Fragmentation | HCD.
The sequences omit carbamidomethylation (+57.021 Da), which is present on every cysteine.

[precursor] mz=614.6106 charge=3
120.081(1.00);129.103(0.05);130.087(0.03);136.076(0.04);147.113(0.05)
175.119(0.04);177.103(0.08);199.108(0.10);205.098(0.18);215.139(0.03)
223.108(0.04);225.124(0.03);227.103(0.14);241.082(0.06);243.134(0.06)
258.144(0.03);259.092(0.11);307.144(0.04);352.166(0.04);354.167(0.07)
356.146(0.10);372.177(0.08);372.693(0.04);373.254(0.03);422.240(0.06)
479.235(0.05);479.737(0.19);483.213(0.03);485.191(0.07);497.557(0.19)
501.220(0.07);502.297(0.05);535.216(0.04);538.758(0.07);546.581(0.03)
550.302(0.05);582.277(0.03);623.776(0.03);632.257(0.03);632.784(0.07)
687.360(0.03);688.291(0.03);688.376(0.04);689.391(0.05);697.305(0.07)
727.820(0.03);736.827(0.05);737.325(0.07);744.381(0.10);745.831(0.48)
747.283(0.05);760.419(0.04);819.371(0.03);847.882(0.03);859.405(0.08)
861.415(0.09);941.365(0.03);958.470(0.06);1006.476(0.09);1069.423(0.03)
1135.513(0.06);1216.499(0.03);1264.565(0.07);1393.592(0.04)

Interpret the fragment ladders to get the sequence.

Precursor: m/z 614.6106; charge: 3+; neutral mass: 1840.810 Da.

y fragments, read from the C-terminus, starting with one water and one proton (19.018):
y1 147.113: +128.095 = K
y3 422.240: +275.127 = a gap that fits F + Q, or K + M(+15.99) (order open)
y4 550.302: +128.062 = Q
y5 687.360: +137.058 = H
y6 744.381: +57.021 = G
y7 859.405: +115.024 = D
y8 1006.476: +147.071 = F
y9 1135.513: +129.037 = E
y10 1264.565: +129.052 = E
y11 1393.592: +129.027 = E
From the last y ion to the whole peptide (MH+): 448.23 = an unassigned stretch

b series (read from the N-terminus; start 1.007, a proton):
b2 205.098: +204.091 = a gap that fits F + G (order open)
b3 352.166: +147.068 = F

Given the precursor mass, the b ion at 352.166 and the y ion at 1393.592 break bonds that are 97.07 apart: P

Together the steps give {204.091}FPEEEFDGHQ{275.127}K, with each open stretch written as its mass.

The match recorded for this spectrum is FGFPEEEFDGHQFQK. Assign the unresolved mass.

204.091 = FG (calculated 204.090)
275.127 = FQ (calculated 275.127)
The peptide's calculated mass is 1840.806 Da.

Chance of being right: 99%
What each peak is: 147.113 y1, 422.240 y3, 550.302 y4, 687.360 y5, 744.381 y6, 372.693 y6^2, 859.405 y7, 1006.476 y8, 1135.513 y9, 1264.565 y10, 632.784 y10^2, 1393.592 y11, 697.305 y11^2, 745.831 y12^2, 497.557 y12^3, 819.371 y13^2, 546.581 y13^3, 847.882 y14^2, 205.098 b2, 352.166 b3, 129.103 y1-H2O, 130.087 y1-NH3, 258.144 y2-NH3, 623.776 y10-H2O^2, 736.827 y12-H2O^2, 737.325 y12-NH3^2, 177.103 a2, 199.108 internal-PE-CO, 227.103 internal-PE, 241.082 internal-EE-H2O, 259.092 internal-EE, 356.146 internal-PEE, 485.191 internal-PEEE, 632.257 internal-PEEEF, 747.283 internal-PEEEFD, 120.081 immonium F